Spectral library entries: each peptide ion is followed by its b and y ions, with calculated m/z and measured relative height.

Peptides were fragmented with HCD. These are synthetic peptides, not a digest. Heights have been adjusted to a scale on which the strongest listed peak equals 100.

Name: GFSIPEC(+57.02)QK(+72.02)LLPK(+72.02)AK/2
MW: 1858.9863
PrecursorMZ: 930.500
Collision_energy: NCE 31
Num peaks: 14
147.113 32 y1
205.097 45 b2
218.150 14 y2
292.129 69 b3
405.213 3 b4
418.266 17 y3
515.319 100 y4
628.403 27 y5
631.309 2 b6
741.487 14 y6
901.990 1 y14++
941.603 10 y7
1069.662 1 y8
1229.692 1 y9

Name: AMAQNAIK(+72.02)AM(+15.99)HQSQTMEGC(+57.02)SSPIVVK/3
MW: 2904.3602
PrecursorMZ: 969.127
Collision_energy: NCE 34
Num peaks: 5
147.113 44 y1
203.085 100 b2
246.181 46 y2
555.386 83 y5
729.451 45 y7

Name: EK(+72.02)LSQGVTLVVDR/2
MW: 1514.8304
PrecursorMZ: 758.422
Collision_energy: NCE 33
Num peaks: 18
175.119 36 y1
290.146 10 y2
330.166 49 b2
358.185 7 b6++
389.214 24 y3
401.245 1 y7++
443.250 16 b3
488.283 17 y4
530.282 2 b4
601.367 10 y5
658.341 1 b5
702.414 36 y6
715.362 1 b6
801.483 14 y7
858.504 78 y8
986.563 33 y9
1073.595 100 y10
1186.679 75 y11

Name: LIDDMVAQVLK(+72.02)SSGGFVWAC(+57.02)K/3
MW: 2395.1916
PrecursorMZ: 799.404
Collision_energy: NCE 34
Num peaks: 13
147.113 38 y1
227.175 59 b2
342.202 27 b3
378.181 12 y3
457.229 34 b4
588.270 45 b5
687.338 73 b6
758.375 42 b7
765.398 10 b14++
867.418 31 y7
886.434 74 b8
924.440 61 y8
985.502 100 b9